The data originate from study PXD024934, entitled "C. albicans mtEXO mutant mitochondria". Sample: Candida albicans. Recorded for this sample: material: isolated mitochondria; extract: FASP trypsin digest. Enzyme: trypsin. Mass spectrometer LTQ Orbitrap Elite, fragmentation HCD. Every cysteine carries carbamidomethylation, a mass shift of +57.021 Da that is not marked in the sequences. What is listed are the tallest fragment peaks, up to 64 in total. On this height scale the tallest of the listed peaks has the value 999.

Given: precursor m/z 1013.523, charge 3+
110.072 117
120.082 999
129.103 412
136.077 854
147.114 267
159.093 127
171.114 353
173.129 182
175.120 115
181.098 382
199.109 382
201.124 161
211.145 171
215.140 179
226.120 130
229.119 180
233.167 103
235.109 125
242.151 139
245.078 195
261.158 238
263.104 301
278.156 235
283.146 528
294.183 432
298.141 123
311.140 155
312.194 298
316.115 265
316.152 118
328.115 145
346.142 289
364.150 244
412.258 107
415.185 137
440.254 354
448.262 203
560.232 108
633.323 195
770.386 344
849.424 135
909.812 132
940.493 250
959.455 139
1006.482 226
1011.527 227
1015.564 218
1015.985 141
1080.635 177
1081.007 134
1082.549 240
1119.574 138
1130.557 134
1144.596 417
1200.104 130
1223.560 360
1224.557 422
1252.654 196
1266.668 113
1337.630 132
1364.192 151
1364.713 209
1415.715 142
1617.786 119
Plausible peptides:
  YFPTIQPTILEDGSKEVITDNEVGIMK at M+1 [favoured]
  YFPTIQ(+0.98)PTILEDGSKEVITDNEVGIMK [outside chance]
Precursor neutral mass: 3037.547 Da (M+1 peak)
Annotation, assuming the first:
110.072 117 none
120.082 999 Imm-F
129.103 412 y1-H2O
136.077 854 Imm-Y
147.114 267 y1
159.093 127 none
171.114 353 none
173.129 182 none
175.120 115 none
181.098 382 none
199.109 382 none
201.124 161 none
211.145 171 none
215.140 179 none
226.120 130 none
229.119 180 none
233.167 103 none
235.109 125 none
242.151 139 none
245.078 195 none
261.158 238 none
263.104 301 none
278.156 235 y2
283.146 528 a2
294.183 432 internal-PTI-H2O
298.141 123 none
311.140 155 b2
312.194 298 internal-PTI
316.115 265 none
316.152 118 none
328.115 145 none
346.142 289 none
364.150 244 none
412.258 107 none
415.185 137 internal-LEDG
440.254 354 internal-PTIQ
448.262 203 y4
560.232 108 none
633.323 195 none
770.386 344 none
849.424 135 none
909.812 132 y25+++
940.493 250 none
959.455 139 none
1006.482 226 y9
1011.527 227 none
1015.564 218 none
1015.985 141 none
1080.635 177 none
1081.007 134 none
1082.549 240 none
1119.574 138 y10
1130.557 134 none
1144.596 417 y21++
1200.104 130 y22-NH3++
1223.560 360 none
1224.557 422 none
1252.654 196 none
1266.668 113 none
1337.630 132 none
1364.192 151 none
1364.713 209 none
1415.715 142 none
1617.786 119 none